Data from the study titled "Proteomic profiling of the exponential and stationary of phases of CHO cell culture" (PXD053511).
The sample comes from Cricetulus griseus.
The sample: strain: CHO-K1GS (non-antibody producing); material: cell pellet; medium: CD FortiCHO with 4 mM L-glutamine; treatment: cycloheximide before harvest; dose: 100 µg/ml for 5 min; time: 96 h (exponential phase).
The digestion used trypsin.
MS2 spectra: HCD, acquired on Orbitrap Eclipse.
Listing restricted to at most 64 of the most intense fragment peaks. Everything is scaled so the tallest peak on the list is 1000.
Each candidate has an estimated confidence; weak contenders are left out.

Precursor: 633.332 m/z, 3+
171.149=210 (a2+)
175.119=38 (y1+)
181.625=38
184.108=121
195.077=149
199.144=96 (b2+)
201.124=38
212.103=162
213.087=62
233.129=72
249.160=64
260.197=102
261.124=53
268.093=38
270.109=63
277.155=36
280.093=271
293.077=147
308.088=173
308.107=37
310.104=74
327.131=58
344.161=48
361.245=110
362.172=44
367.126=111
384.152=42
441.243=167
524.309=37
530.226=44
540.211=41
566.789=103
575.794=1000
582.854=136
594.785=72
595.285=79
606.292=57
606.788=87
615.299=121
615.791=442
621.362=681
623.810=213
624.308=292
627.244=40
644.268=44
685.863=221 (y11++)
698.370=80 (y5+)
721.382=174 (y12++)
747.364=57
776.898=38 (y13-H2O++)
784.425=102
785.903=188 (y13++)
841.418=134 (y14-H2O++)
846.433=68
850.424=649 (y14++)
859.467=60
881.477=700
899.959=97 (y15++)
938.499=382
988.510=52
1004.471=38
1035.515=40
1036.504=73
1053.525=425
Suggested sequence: VVEEAPSIFLDHETRR 90%
Matched intensity: 20%
Backbone bonds with an ion: 7 of 15
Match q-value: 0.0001